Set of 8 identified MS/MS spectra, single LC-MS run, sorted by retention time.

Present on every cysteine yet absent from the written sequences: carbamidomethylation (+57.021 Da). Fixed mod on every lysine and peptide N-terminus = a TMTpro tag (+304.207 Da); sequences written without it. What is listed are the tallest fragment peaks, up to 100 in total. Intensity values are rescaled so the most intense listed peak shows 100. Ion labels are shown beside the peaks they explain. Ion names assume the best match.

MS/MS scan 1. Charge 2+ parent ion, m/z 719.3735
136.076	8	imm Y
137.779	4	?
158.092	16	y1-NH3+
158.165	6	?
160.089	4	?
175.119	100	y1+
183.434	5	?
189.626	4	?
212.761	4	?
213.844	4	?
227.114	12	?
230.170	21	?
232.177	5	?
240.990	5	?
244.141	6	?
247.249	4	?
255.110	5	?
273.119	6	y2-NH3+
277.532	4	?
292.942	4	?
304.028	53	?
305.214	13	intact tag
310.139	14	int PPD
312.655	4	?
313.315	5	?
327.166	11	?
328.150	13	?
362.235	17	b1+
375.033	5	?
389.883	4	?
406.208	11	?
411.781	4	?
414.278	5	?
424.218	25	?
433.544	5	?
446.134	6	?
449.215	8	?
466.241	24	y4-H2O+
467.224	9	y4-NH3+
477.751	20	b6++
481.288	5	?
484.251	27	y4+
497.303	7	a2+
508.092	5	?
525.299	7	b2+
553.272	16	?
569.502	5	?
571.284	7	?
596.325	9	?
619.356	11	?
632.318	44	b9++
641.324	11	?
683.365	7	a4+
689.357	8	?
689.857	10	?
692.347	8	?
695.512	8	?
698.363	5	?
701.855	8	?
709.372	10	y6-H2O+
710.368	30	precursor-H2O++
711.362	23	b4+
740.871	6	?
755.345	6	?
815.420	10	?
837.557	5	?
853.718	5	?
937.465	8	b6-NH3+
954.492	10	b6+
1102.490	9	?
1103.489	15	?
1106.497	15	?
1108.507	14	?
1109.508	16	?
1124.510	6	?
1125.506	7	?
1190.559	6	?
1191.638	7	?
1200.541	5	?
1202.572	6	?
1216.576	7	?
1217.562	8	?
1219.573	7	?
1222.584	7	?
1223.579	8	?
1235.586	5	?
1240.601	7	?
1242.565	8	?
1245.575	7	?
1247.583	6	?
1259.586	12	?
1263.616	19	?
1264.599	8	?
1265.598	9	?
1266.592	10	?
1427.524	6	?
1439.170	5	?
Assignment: GYGESRPPDR
Probability correct: 0.95
Could also be: none found
Calculated monoisotopic mass: 1436.7333 Da
Bonds covered: 5 of 9
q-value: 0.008

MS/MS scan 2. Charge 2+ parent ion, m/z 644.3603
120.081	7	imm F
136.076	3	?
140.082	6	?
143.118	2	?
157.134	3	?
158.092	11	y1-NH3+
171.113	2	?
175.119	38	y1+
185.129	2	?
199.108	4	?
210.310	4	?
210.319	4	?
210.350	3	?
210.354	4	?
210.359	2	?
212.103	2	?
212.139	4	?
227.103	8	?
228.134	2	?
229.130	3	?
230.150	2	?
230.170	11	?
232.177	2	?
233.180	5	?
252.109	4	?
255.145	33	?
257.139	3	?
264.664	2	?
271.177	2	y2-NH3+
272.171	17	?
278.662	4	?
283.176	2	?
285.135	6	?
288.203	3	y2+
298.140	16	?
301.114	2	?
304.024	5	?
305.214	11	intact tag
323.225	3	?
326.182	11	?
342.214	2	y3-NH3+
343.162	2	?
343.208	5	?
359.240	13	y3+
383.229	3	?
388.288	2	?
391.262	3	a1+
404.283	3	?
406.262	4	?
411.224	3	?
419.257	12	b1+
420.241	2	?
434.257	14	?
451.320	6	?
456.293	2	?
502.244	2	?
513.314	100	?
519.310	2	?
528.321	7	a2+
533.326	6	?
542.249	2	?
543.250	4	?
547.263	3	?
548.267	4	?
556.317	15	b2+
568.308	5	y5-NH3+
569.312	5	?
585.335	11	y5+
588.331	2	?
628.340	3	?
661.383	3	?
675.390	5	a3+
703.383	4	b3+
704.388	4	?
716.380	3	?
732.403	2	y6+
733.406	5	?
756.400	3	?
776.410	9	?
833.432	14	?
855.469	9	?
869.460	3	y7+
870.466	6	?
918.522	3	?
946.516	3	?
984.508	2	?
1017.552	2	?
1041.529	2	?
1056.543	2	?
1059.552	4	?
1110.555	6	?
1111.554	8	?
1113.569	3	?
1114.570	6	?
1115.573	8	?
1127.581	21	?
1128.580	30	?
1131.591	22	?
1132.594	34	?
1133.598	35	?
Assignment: NHFPEALR
Probability correct: 0.99
Could also be: none found
Calculated monoisotopic mass: 1286.7056 Da
Bonds covered: 6 of 7
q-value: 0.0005

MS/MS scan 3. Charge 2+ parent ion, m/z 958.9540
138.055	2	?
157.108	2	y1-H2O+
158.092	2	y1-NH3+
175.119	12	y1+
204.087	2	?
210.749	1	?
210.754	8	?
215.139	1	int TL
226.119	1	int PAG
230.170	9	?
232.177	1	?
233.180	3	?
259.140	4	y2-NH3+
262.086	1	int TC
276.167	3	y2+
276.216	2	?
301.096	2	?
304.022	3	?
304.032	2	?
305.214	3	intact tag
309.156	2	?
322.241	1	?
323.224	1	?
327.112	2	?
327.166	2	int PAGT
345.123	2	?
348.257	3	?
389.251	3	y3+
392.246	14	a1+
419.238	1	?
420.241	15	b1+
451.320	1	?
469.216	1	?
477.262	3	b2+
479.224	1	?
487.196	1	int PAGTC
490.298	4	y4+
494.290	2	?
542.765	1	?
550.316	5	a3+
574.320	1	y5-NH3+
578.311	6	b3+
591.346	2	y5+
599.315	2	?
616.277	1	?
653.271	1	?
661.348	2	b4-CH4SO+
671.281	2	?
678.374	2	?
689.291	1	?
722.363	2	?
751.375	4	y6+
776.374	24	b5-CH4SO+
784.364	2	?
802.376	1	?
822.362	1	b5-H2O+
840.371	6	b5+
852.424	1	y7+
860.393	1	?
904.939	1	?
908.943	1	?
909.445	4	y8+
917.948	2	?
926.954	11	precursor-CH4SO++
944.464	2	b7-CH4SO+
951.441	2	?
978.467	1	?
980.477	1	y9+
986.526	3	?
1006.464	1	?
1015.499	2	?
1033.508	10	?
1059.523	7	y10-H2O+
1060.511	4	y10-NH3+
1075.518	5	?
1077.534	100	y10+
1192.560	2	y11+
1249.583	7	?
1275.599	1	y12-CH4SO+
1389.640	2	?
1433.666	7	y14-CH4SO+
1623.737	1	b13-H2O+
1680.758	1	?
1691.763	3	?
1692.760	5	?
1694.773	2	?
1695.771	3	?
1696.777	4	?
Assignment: DGTM(ox)DPAGTCTTLTR
Probability correct: 0.99
Could also be: none found
Calculated monoisotopic mass: 1915.8940 Da
Bonds covered: 14 of 14
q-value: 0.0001

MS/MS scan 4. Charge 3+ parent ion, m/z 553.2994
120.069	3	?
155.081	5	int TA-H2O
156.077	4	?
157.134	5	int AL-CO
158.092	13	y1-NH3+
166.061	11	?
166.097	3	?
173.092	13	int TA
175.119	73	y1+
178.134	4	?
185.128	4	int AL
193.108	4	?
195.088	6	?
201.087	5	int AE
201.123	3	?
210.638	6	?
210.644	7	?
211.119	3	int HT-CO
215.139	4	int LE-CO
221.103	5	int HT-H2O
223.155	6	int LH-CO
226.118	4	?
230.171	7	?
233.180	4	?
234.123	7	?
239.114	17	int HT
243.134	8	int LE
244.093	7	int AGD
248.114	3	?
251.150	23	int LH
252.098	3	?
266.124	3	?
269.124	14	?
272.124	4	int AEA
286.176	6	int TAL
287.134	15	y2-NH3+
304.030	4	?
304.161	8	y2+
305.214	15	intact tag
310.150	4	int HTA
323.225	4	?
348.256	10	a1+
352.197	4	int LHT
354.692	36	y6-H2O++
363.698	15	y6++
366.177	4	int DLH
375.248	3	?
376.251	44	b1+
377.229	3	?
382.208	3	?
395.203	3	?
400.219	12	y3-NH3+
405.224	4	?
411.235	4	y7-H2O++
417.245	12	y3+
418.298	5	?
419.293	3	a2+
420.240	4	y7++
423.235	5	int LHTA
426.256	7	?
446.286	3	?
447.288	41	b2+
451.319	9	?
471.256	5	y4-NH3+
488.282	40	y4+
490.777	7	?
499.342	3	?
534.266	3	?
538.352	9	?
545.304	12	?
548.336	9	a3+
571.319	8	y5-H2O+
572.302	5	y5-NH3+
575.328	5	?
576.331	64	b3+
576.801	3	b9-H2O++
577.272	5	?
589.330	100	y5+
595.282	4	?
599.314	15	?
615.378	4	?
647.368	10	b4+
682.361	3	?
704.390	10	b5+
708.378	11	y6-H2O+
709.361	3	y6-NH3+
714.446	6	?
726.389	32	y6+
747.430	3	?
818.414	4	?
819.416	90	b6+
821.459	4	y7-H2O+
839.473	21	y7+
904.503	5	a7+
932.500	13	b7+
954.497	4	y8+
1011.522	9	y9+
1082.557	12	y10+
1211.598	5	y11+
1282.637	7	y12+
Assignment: AAEAGDLHTALER
Probability correct: 0.99
Could also be: none found
Calculated monoisotopic mass: 1656.8756 Da
Bonds covered: 12 of 12
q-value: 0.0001

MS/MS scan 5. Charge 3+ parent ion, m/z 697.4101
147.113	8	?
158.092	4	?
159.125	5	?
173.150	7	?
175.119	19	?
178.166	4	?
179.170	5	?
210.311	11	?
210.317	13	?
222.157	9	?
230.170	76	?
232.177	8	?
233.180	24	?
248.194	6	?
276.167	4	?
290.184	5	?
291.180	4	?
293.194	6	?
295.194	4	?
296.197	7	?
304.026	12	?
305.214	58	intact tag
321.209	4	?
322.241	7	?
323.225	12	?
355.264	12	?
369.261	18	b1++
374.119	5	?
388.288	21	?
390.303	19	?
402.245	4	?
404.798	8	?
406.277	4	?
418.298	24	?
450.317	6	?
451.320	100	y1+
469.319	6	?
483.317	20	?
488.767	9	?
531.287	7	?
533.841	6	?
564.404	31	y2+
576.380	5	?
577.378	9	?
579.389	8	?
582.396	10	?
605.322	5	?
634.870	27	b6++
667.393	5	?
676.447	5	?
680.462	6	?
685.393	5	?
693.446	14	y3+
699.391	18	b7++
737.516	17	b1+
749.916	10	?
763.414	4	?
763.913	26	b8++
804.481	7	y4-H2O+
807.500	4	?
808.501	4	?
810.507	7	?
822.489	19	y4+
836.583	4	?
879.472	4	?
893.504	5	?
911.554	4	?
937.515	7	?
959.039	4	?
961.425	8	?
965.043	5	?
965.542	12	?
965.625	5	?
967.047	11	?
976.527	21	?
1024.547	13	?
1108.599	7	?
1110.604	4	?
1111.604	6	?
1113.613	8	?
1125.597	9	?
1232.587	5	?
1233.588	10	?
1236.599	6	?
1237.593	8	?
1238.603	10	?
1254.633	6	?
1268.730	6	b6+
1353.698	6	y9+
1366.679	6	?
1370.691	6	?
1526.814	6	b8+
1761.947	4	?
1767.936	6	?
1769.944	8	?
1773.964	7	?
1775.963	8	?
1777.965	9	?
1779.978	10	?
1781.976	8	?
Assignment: KSSDLEEELK
Probability correct: 0.99
Could also be: none found
Calculated monoisotopic mass: 2089.2088 Da
Bonds covered: 5 of 9
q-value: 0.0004

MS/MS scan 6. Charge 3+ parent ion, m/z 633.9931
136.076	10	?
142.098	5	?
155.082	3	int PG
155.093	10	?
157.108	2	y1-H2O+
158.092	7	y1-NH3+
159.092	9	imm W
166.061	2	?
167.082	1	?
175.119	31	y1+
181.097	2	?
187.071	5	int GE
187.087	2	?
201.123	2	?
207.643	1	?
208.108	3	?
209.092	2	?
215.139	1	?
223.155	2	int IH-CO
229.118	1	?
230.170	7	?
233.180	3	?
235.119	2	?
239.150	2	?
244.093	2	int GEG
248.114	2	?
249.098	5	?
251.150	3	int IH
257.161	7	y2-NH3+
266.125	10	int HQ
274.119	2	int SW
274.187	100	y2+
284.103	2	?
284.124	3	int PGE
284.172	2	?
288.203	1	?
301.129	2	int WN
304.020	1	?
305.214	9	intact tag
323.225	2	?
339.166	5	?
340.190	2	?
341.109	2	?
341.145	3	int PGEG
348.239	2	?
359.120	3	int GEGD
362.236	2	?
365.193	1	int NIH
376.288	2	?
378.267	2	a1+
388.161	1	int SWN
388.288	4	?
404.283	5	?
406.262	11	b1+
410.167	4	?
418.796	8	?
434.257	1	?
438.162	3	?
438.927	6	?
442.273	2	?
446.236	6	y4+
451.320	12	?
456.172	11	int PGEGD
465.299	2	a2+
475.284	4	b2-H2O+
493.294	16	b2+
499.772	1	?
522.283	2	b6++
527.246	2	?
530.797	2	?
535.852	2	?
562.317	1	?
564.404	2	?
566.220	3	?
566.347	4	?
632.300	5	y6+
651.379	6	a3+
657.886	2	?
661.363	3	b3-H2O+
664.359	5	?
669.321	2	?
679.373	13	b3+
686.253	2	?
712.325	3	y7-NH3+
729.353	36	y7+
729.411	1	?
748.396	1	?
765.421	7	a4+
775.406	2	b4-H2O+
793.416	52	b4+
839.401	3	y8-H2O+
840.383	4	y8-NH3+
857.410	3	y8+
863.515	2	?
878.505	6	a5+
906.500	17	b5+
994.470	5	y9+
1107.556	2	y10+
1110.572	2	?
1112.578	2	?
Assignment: TSWNIHQPGEGDVR
Probability correct: 0.99
Could also be: none found
Calculated monoisotopic mass: 1898.9560 Da
Bonds covered: 11 of 13
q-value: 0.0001

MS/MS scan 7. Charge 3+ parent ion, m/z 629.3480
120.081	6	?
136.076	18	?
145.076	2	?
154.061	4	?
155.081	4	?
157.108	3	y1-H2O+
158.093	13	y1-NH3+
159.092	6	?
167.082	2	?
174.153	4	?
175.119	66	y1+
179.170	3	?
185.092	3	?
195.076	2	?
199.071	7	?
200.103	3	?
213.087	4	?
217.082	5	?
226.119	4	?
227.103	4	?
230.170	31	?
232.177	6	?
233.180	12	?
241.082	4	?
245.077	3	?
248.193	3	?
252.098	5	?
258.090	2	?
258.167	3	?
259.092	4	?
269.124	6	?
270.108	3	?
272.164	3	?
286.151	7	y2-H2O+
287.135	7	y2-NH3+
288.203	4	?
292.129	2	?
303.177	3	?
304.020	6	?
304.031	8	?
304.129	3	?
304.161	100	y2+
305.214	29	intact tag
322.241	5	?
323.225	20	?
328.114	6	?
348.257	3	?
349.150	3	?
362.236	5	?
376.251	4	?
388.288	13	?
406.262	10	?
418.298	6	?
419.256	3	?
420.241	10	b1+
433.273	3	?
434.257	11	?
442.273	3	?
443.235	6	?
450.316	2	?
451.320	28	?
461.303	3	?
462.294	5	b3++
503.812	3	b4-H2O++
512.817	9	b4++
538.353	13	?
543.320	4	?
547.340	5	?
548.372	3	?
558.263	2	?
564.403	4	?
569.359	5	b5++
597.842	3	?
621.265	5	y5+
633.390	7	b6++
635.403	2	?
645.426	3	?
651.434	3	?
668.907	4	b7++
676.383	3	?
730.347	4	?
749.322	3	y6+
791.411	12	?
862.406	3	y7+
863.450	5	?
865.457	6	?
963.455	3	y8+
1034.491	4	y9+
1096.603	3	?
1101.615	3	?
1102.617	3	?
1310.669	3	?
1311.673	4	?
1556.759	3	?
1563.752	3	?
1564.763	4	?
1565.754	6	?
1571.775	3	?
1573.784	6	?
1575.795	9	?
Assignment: DKATLQAMDER
Probability correct: 0.99
Could also be: none found
Calculated monoisotopic mass: 1885.0224 Da
Bonds covered: 9 of 10
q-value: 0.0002

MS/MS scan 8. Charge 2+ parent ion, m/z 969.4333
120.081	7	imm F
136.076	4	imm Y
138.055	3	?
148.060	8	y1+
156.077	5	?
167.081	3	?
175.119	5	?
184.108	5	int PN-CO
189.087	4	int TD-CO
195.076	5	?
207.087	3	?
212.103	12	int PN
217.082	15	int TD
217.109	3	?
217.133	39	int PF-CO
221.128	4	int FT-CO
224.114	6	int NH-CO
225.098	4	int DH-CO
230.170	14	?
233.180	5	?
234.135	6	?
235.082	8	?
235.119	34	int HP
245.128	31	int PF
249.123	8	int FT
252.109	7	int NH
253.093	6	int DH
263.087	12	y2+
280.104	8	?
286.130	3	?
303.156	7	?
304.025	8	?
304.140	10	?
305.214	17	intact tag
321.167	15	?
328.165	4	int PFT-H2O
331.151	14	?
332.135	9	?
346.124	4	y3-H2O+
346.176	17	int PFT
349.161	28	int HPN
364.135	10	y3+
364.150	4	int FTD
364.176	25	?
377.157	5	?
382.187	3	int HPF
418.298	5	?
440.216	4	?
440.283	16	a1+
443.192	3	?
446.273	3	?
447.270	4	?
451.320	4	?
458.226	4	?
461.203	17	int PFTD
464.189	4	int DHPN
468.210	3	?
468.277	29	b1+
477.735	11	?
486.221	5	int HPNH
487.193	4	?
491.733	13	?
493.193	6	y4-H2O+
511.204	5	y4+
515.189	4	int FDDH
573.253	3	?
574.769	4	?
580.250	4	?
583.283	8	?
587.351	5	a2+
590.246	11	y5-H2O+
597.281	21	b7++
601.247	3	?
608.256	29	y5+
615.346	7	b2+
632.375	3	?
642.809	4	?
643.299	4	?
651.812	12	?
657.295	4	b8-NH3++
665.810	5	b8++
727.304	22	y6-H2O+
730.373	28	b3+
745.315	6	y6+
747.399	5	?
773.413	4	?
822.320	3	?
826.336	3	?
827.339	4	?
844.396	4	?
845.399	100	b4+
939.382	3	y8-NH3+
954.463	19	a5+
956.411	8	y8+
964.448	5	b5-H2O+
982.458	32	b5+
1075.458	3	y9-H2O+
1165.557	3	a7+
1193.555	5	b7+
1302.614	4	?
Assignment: YFDDHPNHPFTDE
Probability correct: 0.99
Could also be: none found
Calculated monoisotopic mass: 1936.8552 Da
Bonds covered: 11 of 12
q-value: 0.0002

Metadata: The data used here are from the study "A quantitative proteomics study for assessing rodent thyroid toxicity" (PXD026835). Material from Rattus norvegicus was analysed. Proteins were proteolysed with trypsin. Spectra from Q Exactive HF, fragmentation method HCD.